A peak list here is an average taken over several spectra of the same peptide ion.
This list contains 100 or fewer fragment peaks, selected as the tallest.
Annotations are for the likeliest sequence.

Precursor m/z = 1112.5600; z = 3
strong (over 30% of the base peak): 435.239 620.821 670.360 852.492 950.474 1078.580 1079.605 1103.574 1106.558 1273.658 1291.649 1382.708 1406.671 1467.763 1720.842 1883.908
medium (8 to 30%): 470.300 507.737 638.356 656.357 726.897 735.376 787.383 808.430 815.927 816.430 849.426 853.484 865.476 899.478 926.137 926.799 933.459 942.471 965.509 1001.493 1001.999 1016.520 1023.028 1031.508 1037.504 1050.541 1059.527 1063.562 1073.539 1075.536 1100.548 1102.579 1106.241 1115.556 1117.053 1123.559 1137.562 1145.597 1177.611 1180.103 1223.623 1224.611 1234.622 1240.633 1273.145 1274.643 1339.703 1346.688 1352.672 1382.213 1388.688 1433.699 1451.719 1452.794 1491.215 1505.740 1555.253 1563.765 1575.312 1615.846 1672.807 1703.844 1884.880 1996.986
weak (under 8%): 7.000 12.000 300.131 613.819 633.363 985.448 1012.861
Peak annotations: 435.239 -> y3; 470.300 -> b4; 620.821 -> b11++; 633.363 -> b5; 670.360 -> b12++; 726.897 -> b13++; 735.376 -> y6; 808.430 -> b14++; 849.426 -> y7; 933.459 -> b8; 950.474 -> y8; 965.509 -> b18++; 1023.028 -> b19++; 1063.562 -> y9; 1103.574 -> b10; 1106.558 -> prec-H2O+++; 1117.053 -> y21++; 1177.611 -> y10; 1223.623 -> b11-NH3; 1224.611 -> b11-NH3 M+1; 1234.622 -> y11; 1240.633 -> b11; 1291.649 -> y12; 1339.703 -> b12; 1406.671 -> y13; 1433.699 -> y27++; 1452.794 -> b13; 1491.215 -> y28++; 1505.740 -> y14; 1555.253 -> y29++; 1615.846 -> b14; 1720.842 -> y17; 1883.908 -> y18; 1996.986 -> y19
Best match: ILKDYGNEAVHVLYGTGVDGGNITNSNVPYR (prob. 0.99)
PTMs: none; Molecular formula: C147H227N41O48; Theoretical neutral mass: 3334.6582 Da; Protein: Probable dimethyl sulfoxide reductase chain YnfF (ynfF, P77783); Protein positions: 149-179; Taxon: Escherichia coli; Order not shown by the fragments: G6-E8, A9-V10, G15-G17, S26-V28, P29-R31

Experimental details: Organism of origin: Escherichia coli. How were the ions fragmented? By HCD.